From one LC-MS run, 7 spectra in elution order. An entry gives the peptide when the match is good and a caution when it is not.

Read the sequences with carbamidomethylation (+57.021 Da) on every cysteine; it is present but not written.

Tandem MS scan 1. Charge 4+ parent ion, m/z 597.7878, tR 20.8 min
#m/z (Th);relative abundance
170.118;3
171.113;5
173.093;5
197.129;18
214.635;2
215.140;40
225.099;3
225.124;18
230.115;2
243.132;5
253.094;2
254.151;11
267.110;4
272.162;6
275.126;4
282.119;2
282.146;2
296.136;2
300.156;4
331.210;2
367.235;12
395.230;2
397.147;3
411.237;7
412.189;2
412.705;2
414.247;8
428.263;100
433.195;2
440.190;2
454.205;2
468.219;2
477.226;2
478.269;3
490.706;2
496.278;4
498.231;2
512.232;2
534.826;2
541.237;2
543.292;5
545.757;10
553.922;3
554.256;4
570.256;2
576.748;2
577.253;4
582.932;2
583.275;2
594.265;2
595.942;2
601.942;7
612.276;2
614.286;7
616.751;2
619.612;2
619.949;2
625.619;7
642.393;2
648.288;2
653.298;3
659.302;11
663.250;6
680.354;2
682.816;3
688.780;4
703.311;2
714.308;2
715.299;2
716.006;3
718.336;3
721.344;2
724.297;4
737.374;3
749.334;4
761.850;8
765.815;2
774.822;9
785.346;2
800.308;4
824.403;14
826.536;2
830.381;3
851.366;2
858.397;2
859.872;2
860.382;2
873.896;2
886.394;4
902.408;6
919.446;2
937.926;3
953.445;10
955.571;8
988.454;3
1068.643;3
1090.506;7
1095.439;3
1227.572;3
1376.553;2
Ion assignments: 171.113 -> int LG | 173.093 -> int TA | 214.635 -> y4^2 | 215.140 -> a2 | 225.099 -> int SH | 225.124 -> b2-H2O | 230.115 -> int TAG | 243.132 -> b2 | 253.094 -> int HD | 267.110 -> int HE | 272.162 -> a3 | 275.126 -> int HH | 282.119 -> int GSH | 282.146 -> b3-H2O | 296.136 -> int HSA | 300.156 -> b3 | 331.210 -> y3 | 395.230 -> b4-H2O | 397.147 -> int SGHD | 411.237 -> y4-NH3 | 412.189 -> int HHH | 412.705 -> y8^2 | 428.263 -> y4 | 433.195 -> int HSAH | 468.219 -> y9-H2O^2 | 477.226 -> y9^2 | 496.278 -> b5-H2O | 543.292 -> y5 | 545.757 -> y10^2 | 553.922 -> y15^3 | 554.256 -> y15^3 iso1 | 582.932 -> y16^3 | 601.942 -> y17^3 | 614.286 -> y11^2 | 625.619 -> y18^3 | 659.302 -> y19^3 | 680.354 -> y6 | 682.816 -> y12^2 | 716.006 -> y21^3 | 737.374 -> y7 | 761.850 -> y14^2 | 824.403 -> y8 | 830.381 -> y15^2 | 873.896 -> y16^2 | 902.408 -> y17^2 | 937.926 -> y18^2 | 953.445 -> y9 | 988.454 -> y19^2 | 1090.506 -> y10 | 1227.572 -> y11
Proposed sequence: ELGITAGSHSAHHHESGHDPAAR(+14.02) [probable, 85%]; or none of these [unlikely, 15%]
Calculated mass: 2387.1115 Da
Measured neutral mass: 2387.122 Da

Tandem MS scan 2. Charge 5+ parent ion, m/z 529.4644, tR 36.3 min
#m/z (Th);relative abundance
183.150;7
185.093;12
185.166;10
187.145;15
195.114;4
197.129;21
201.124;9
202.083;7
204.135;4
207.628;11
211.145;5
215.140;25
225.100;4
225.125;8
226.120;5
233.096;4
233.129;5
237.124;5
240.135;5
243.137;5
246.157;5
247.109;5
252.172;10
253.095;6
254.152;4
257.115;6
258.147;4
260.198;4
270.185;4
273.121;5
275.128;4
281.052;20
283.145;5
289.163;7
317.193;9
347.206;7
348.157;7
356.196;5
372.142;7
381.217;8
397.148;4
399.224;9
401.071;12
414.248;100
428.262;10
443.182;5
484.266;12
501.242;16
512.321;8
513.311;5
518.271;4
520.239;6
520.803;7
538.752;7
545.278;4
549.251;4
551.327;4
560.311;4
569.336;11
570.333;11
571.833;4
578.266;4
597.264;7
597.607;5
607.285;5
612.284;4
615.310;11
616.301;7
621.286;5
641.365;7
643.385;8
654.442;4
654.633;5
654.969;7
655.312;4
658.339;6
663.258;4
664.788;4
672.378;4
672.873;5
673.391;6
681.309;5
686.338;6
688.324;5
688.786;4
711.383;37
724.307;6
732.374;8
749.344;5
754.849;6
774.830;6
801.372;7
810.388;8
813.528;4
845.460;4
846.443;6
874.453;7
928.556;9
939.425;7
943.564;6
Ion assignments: 207.628 -> y4^2 | 240.135 -> int PAA | 246.157 -> y2 | 252.172 -> b2-H2O | 270.185 -> b2 | 317.193 -> y3 | 381.217 -> b3-H2O | 397.148 -> int SGHD | 399.224 -> b3 | 414.248 -> y4 | 538.752 -> y10^2 | 549.251 -> y15^3 | 551.327 -> b5-H2O | 569.336 -> b5 | 578.266 -> y16^3 | 597.264 -> y17^3 | 607.285 -> y11^2 | 654.633 -> y19^3 | 654.969 -> y19^3 iso1 | 754.849 -> y14^2 | 810.388 -> y8 | 939.425 -> y9
Proposed sequence: (+27.99)-LKELGITAGSHSAHHHESGHDPAAR [likely, 65%]; or LK(+27.99)ELGITAGSHSAHHHESGHDPAAR [unlikely, 20%]; or none of these [unlikely, 15%]
These differ only in where the modification sits.
Measured neutral mass: 2642.286 Da

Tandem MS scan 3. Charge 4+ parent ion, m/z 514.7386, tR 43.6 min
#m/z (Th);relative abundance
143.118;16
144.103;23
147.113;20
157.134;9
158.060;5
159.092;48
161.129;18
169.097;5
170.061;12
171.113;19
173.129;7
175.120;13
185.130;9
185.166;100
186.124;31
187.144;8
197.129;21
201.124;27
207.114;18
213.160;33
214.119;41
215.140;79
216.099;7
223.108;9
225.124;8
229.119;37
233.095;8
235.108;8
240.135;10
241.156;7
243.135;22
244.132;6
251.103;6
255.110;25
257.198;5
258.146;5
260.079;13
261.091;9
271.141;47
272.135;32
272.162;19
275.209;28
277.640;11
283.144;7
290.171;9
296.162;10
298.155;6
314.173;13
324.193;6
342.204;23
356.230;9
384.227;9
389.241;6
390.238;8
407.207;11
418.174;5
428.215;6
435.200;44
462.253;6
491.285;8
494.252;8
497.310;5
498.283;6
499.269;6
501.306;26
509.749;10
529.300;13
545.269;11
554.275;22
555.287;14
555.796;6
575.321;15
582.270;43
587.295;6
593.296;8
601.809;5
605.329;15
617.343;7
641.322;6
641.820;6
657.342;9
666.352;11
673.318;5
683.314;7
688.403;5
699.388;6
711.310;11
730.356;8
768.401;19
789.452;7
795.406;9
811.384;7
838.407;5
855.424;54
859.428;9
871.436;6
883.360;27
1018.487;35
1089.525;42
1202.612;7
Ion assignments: 143.118 -> y1-H2O | 144.103 -> y1-NH3 | 159.092 -> imm. W | 161.129 -> y1 | 255.110 -> b2-NH3 | 272.135 -> b2 | 272.162 -> y2-H2O | 290.171 -> y2 | 389.241 -> y3 | 407.207 -> a3 | 418.174 -> b3-NH3 | 435.200 -> b3 | 462.253 -> y8-CH4SO^2 | 494.252 -> y8^2 | 529.300 -> y5-CH4SO | 554.275 -> a4 | 582.270 -> b4 | 587.295 -> y9^2 | 593.296 -> y5 | 673.318 -> y11^2 | 683.314 -> a5 | 711.310 -> b5 | 730.356 -> y6 | 795.406 -> y7-CH4SO | 883.360 -> b7
Proposed sequence: DRYFEGDWKEHGM(+15.99)VEK(+14.02) [possible, 60%]; or DRYFEGDWKEHGM(+15.99)VE(+14.02)K [unlikely, 30%]
These differ only in where the modification sits.
Taxon: Kuenenia stuttgartiensis
Measured neutral mass: 2054.925 Da

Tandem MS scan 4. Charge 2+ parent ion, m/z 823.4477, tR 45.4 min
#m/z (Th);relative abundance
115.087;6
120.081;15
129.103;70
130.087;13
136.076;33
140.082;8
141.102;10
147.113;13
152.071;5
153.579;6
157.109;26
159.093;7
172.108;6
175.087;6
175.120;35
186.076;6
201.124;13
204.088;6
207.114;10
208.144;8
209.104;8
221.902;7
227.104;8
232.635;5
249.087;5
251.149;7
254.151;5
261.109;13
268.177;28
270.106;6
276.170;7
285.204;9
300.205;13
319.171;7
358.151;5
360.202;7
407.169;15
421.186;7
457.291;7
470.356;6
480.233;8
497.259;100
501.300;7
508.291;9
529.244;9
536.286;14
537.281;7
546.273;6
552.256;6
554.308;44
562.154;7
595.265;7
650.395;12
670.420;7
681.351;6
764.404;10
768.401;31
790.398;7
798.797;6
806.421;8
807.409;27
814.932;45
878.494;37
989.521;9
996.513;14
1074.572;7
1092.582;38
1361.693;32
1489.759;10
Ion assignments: 120.081 -> imm. F | 157.109 -> y1-H2O | 159.093 -> imm. W | 175.120 -> y1 | 268.177 -> b2-NH3 | 285.204 -> b2 | 300.205 -> y2-NH3 | 497.259 -> y7^2 | 536.286 -> b5-H2O | 537.281 -> b5-NH3 | 554.308 -> b5 | 681.351 -> y11^2 | 768.401 -> b7 | 814.932 -> p-NH3^2 | 878.494 -> y6 | 996.513 -> b9 | 1074.572 -> y8-H2O | 1092.582 -> y8 | 1361.693 -> y11 | 1489.759 -> y12
Proposed sequence: RKPGDVDVEWFK(+14.02)R [probable, 85%]; or none of these [unlikely, 15%]
Calculated mass: 1644.8736 Da
Measured neutral mass: 1644.881 Da

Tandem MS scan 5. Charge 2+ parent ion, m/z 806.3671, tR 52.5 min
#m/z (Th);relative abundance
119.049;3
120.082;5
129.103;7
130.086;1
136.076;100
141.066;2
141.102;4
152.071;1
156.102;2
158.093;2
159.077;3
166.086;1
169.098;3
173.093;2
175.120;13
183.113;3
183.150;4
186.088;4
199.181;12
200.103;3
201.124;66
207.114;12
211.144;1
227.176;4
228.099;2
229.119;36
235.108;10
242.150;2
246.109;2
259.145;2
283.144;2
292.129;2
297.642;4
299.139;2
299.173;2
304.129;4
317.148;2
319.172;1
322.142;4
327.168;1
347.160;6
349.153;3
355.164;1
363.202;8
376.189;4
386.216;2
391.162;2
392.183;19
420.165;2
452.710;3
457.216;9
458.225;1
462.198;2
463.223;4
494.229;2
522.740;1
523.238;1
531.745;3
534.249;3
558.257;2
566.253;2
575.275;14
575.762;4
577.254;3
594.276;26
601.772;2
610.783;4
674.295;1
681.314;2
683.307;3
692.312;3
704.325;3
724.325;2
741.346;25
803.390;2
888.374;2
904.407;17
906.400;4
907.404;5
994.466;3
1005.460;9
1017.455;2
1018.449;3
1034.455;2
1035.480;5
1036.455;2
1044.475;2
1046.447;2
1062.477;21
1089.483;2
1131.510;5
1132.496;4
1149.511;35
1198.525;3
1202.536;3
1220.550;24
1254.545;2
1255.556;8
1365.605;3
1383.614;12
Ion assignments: 120.082 -> imm. F | 136.076 -> imm. Y | 141.066 -> int AS-H2O | 158.093 -> y1-NH3 | 159.077 -> int AS | 175.120 -> y1 | 186.088 -> int GGA | 201.124 -> a2 | 207.114 -> int YA-CO | 228.099 -> int SGT-H2O | 229.119 -> b2 | 235.108 -> int YA | 246.109 -> int SGT | 304.129 -> int YAS-H2O | 317.148 -> int ASGT | 322.142 -> int YAS | 392.183 -> b3 | 452.710 -> y8^2 | 457.216 -> y5 | 463.223 -> b4 | 494.229 -> y9-H2O^2 | 522.740 -> y10-H2O^2 | 523.238 -> y10-NH3^2 | 531.745 -> y10^2 | 566.253 -> y11-H2O^2 | 577.254 -> y6-NH3 | 594.276 -> y6 | 601.772 -> y12-H2O^2 | 610.783 -> y12^2 | 683.307 -> y13-H2O^2 | 692.312 -> y13^2 | 724.325 -> y7-NH3 | 741.346 -> y7 | 904.407 -> y8 | 1005.460 -> y9 | 1018.449 -> b9 | 1044.475 -> y10-H2O | 1062.477 -> y10 | 1131.510 -> y11-H2O | 1132.496 -> y11-NH3 | 1149.511 -> y11 | 1202.536 -> y12-H2O | 1220.550 -> y12 | 1365.605 -> y13-H2O | 1383.614 -> y13
Proposed sequence: DIYASGTYFHD(-18.01)GGAR [probable, 85%]; or none of these [unlikely, 15%]
Calculated mass: 1610.7114 Da
Measured neutral mass: 1610.720 Da

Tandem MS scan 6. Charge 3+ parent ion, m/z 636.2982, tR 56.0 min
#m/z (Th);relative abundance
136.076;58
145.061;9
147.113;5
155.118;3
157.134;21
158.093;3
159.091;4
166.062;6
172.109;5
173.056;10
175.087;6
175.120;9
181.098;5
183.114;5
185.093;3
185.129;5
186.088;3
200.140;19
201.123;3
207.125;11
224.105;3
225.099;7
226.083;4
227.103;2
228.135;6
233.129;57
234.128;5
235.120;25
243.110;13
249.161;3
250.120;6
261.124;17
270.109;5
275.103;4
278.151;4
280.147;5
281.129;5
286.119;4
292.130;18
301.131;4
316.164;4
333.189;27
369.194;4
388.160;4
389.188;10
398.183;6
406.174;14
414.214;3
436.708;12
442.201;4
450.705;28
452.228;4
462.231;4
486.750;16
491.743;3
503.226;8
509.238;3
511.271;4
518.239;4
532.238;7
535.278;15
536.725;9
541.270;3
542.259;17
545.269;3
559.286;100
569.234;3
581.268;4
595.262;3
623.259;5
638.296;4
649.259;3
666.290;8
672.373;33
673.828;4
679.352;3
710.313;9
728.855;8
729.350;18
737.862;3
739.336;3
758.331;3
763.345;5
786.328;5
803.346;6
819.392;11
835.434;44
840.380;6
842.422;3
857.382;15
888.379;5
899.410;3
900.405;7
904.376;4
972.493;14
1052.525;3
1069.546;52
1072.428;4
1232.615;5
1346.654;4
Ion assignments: 136.076 -> imm. Y | 145.061 -> a2 | 158.093 -> y3-H2O^2 | 172.109 -> y1-NH3 | 173.056 -> b2 | 207.125 -> int PH-CO | 227.103 -> int PE | 233.129 -> int PY-CO | 235.120 -> int PH | 243.110 -> int QN | 261.124 -> int PY | 270.109 -> b3 | 280.147 -> y5^2 | 292.130 -> int YQ | 301.131 -> int HY | 316.164 -> y3-NH3 | 333.189 -> y3 | 398.183 -> int YPH | 406.174 -> int YQN | 414.214 -> int HYI | 462.231 -> y4 | 486.750 -> y8^2 | 503.226 -> int PYQN | 511.271 -> int PHYI | 535.278 -> y9^2 | 536.725 -> b9^2 | 541.270 -> y5-H2O | 542.259 -> y5-NH3 | 559.286 -> y5 | 569.234 -> int YQNY | 666.290 -> b11-NH3^2 | 672.373 -> y6 | 673.828 -> y11^2 | 728.855 -> y12-H2O^2 | 729.350 -> y12-NH3^2 | 737.862 -> y12^2 | 763.345 -> int PYQNYP | 819.392 -> y13^2 | 835.434 -> y7 | 972.493 -> y8 | 1052.525 -> y9-NH3 | 1069.546 -> y9 | 1232.615 -> y10 | 1346.654 -> y11
Proposed sequence: GDPYQNYPHYIPEGSR(+14.02) [possible, 45%]; or GDPYQNYPHYIPE(+14.02)GSR [unlikely, 10%]; or none of these [possible, 45%]
These differ only in where the modification sits.
Measured neutral mass: 1905.873 Da

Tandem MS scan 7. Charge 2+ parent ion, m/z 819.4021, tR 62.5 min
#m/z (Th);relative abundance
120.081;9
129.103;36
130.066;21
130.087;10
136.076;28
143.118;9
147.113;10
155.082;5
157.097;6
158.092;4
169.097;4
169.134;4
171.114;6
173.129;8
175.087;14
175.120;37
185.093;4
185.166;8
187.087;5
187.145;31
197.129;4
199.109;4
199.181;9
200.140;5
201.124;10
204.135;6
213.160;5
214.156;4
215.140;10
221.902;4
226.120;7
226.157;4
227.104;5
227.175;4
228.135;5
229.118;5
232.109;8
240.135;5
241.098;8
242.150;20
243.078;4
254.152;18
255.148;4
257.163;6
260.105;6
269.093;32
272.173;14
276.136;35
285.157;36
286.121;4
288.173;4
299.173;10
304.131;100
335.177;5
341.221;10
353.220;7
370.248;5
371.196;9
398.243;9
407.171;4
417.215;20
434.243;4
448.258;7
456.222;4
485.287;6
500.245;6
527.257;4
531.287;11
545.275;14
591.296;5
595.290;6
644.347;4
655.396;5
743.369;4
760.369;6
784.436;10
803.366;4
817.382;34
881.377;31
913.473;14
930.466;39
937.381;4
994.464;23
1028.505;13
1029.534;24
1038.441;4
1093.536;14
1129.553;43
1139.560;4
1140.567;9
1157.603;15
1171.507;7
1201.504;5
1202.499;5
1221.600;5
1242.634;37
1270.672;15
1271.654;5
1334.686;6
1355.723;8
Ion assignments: 158.092 -> y1-NH3 | 175.120 -> y1 | 276.136 -> a2 | 285.157 -> int IGN | 286.121 -> b2-H2O | 304.131 -> b2 | 341.221 -> int IQV | 398.243 -> int QVIG | 417.215 -> b3 | 448.258 -> y4 | 527.257 -> b4-H2O | 545.275 -> b4 | 595.290 -> y5 | 644.347 -> b5 | 760.369 -> y13-NH3^2 | 817.382 -> y8-CH4SO | 881.377 -> y8 | 930.466 -> y9-CH4SO | 994.464 -> y9 | 1029.534 -> y10-CH4SO | 1093.536 -> y10 | 1157.603 -> y11-CH4SO | 1221.600 -> y11 | 1334.686 -> y12
Proposed sequence: TW(+15.99)IQVIGNDM(+15.99)TTAR [likely, 75%]; or none of these [unlikely, 25%]
Measured neutral mass: 1636.790 Da

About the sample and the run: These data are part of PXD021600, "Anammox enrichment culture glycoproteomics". The study's record names Candidatus Kuenenia stuttgartensis and Candidatus Brocadia sapporoensis. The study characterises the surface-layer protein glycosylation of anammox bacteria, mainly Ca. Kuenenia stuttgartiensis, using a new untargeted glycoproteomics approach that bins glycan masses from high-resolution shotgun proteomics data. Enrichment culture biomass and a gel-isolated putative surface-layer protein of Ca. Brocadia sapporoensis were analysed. Bead-beating lysis, TCA precipitation, reduction/alkylation, trypsin digestion, HLB desalting, optional ZIC glycopeptide enrichment or in-gel digestion; nanoLC C18 on Q Exactive Plus, DDA top10 (MS2 17K or 140K resolution). Experimental condition: material: enrichment culture biomass. The protease used was trypsin. The technique used to fragment the peptides was HCD.